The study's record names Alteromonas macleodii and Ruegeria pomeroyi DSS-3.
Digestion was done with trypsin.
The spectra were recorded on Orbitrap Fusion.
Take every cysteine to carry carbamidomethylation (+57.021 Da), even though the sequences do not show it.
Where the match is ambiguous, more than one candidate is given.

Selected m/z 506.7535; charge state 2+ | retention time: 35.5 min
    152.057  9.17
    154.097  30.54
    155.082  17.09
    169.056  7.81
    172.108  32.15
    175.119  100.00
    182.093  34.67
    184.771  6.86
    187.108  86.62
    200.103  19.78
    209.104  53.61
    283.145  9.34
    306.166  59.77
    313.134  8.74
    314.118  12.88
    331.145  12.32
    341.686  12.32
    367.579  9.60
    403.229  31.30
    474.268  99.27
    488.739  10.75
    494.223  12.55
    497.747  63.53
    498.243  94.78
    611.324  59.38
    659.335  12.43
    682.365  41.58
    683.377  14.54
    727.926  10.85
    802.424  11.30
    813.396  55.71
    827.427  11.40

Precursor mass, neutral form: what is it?
1011.492 Da, the result of (m/z minus 1.00728) times 2.

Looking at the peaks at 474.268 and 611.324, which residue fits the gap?
The spacing of 137.056 matches histidine (H), whose residue mass is 137.059.

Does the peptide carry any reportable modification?
No, none.

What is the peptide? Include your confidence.
QAMAHAIDR
Confidence: 0.99
Close rivals: none close

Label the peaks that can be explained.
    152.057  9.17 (unknown)
    154.097  30.54 (unknown)
    155.082  17.09 (unknown)
    169.056  7.81 (unknown)
    172.108  32.15 (a2)
    175.119  100.00 (y1)
    182.093  34.67 (b2-H2O)
    184.771  6.86 (unknown)
    187.108  86.62 (unknown)
    200.103  19.78 (b2)
    209.104  53.61 (int AH)
    283.145  9.34 (unknown)
    306.166  59.77 (y5++)
    313.134  8.74 (b3-H2O)
    314.118  12.88 (b3-NH3)
    331.145  12.32 (b3)
    341.686  12.32 (y6++)
    367.579  9.60 (unknown)
    403.229  31.30 (y3)
    474.268  99.27 (y4)
    488.739  10.75 (unknown)
    494.223  12.55 (unknown)
    497.747  63.53 (parent-H2O++)
    498.243  94.78 (parent-NH3++)
    611.324  59.38 (y5)
    659.335  12.43 (unknown)
    682.365  41.58 (y6)
    683.377  14.54 (unknown)
    727.926  10.85 (unknown)
    802.424  11.30 (unknown)
    813.396  55.71 (y7)
    827.427  11.40 (unknown)

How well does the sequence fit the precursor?
The theoretical value, m/z 506.7533, yields a relative error of +0.4 ppm.